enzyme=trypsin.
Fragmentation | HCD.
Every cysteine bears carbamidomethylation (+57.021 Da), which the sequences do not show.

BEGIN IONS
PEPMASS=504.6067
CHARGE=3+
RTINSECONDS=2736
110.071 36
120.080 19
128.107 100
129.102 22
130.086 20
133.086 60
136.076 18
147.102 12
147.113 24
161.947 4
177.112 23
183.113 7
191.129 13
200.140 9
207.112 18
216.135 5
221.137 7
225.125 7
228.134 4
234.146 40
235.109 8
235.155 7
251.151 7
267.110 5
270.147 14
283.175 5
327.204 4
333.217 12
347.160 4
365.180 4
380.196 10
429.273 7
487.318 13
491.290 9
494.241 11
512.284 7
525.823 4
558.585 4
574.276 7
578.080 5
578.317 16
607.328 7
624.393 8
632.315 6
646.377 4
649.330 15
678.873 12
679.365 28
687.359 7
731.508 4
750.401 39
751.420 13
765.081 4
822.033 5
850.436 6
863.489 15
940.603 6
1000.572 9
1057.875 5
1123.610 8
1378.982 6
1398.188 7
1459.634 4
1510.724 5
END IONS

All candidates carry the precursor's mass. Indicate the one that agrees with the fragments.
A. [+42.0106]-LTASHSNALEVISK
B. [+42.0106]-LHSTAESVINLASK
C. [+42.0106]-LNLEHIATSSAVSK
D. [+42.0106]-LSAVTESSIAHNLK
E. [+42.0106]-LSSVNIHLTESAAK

C
Matches (b and y ions) = 3 for A, 4 for B, 11 for C, 2 for D and 2 for E.

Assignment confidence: 99%
Fragment assignments: 110.07 is imm(H) | 128.11 is a1+ | 129.10 is y1-H2O+ | 130.09 is y1-NH3+ | 147.11 is y1+ | 200.14 is internal NL-CO | 216.14 is y2-H2O+ | 228.13 is internal NL | 234.15 is y2+ | 251.15 is internal HI | 267.11 is internal EH | 270.15 is b2+ | 333.22 is y3+ | 347.16 is internal ATSS | 380.20 is internal LEH | 491.29 is y5+ | 494.24 is internal NLEH | 578.32 is y6+ | 632.32 is b5-NH3+ | 649.33 is b5+ | 678.87 is y13++ | 679.37 is y7+ | 750.40 is y8+ | 863.49 is y9+